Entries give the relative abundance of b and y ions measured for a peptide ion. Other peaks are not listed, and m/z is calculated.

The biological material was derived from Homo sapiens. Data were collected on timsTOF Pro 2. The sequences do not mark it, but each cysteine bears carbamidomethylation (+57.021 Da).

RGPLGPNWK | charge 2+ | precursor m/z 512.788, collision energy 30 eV
* 311.183=27 "b3"
* 333.192=70 "y2"
* 424.267=47 "b4"
* 481.288=55 "b5"
* 578.341=62 "b6"
* 601.309=16 "y5"
* 692.384=100 "b7"
* 714.393=40 "y6"
* 868.468=39 "y8"
* 878.463=27 "b8"

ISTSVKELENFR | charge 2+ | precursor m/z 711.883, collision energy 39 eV
* 488.271=61 "b5"
* 565.273=71 "y4"
* 678.357=54 "y5"
* 807.400=51 "y6"
* 858.493=55 "b8"
* 935.495=100 "y7"
* 1034.563=52 "y8"
* 1121.595=21 "y9"
* 1222.643=69 "y10"
* 1248.647=43 "b11"
* 1309.675=81 "y11"

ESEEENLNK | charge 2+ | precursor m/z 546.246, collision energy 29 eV
* 261.156=100 "y2"
* 374.240=58 "y3"
* 488.283=71 "y4"
* 604.210=49 "b5"
* 617.325=67 "y5"
* 718.253=49 "b6"
* 746.368=95 "y6"
* 875.411=61 "y7"
* 962.443=43 "y8"

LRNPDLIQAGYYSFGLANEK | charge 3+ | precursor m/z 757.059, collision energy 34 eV
* 355.203=43 "b6(2+)"
* 411.745=69 "b7(2+)"
* 461.235=85 "y4"
* 475.775=44 "b8(2+)"
* 481.288=4 "b4"
* 511.293=36 "b9(2+)"
* 514.756=63 "y9(2+)"
* 539.804=39 "b10(2+)"
* 574.320=34 "y5"
* 596.288=72 "y10(2+)"
* 596.315=38 "b5"
* 621.336=54 "b11(2+)"
* 624.798=100 "y11(2+)"
* 631.341=65 "y6"
* 660.317=78 "y12(2+)"
* 702.867=58 "b12(2+)"
* 709.399=35 "b6"
* 724.346=60 "y13(2+)"
* 778.409=44 "y7"
* 822.483=49 "b7"
* 837.430=41 "y15(2+)"
* 865.441=98 "y8"
* 894.944=64 "y16(2+)"
* 950.542=65 "b8"
* 1021.579=10 "b9"
* 1028.505=61 "y9"
* 1078.600=21 "b10"
* 1191.568=18 "y10"
* 1241.664=39 "b11"
* 1248.589=32 "y11"
* 1319.627=16 "y12"
* 1404.727=29 "b12"
* 1447.685=20 "y13"

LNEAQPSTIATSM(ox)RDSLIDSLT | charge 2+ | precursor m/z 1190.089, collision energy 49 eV
* 428.214=100 "b4"
* 556.273=68 "b5"
* 740.357=42 "b7"
* 748.409=80 "y7"
* 954.489=52 "b9"
* 1126.574=38 "b11"
* 1253.604=37 "y11"
* 1425.689=41 "y13"

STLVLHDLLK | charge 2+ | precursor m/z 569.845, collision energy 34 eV
* 260.197=14 "y2"
* 302.171=70 "b3"
* 373.281=77 "y3"
* 401.239=31 "b4"
* 488.308=35 "y4"
* 625.367=100 "y5"
* 651.382=56 "b6"
* 738.451=100 "y6"
* 766.409=26 "b7"
* 837.519=69 "y7"
* 879.493=60 "b8"
* 950.603=58 "y8"
* 992.578=51 "b9"

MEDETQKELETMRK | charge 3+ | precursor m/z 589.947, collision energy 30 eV
* 261.090=47 "b2"
* 505.160=47 "b4"
* 535.302=64 "y4"
* 581.816=71 "y9(2+)"
* 632.340=100 "y10(2+)"
* 664.345=60 "y5"
* 696.861=51 "y11(2+)"
* 754.375=33 "y12(2+)"
* 777.429=77 "y6"
* 818.896=79 "y13(2+)"
* 862.361=26 "b7"
* 906.471=44 "y7"
* 991.404=64 "b8"
* 1034.566=41 "y8"